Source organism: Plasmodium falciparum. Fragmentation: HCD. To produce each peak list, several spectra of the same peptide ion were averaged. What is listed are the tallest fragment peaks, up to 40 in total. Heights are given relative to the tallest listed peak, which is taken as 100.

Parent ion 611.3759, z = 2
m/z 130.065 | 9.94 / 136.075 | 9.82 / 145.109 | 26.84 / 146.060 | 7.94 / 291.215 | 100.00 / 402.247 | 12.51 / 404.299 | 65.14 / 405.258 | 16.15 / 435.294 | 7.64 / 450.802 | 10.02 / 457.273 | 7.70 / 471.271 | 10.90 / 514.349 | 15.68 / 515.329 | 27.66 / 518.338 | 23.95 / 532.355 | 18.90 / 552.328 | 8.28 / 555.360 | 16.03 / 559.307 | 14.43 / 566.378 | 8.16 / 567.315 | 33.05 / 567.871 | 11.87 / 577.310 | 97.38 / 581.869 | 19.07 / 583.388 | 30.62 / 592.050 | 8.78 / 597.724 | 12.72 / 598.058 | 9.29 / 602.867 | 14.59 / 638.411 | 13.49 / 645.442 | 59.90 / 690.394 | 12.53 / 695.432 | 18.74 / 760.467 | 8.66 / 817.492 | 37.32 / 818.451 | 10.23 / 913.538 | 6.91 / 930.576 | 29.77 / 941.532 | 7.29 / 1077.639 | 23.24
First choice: [iTRAQ4plex]-FLGDIQIK[iTRAQ4plex]
Assignment confidence: 0.99
Elemental formula: C52[13C]6H96N12[15N]2O14
Matched intensity: 62%
Bonds covered: 7 of 7
Residues whose order the peaks leave open: none
Identified fragments: 291.215 y1; 404.299 y2; 532.355 y3; 645.442 y4; 760.467 y5; 817.492 y6; 930.576 y7; 405.258 b2; 577.310 b4; 690.394 b5; 818.451 b6; 514.349 y3-H2O; 515.329 y3-NH3; 457.273 y7-NH3 2+; 602.867 prec-NH3 2+; 145.109 whole tag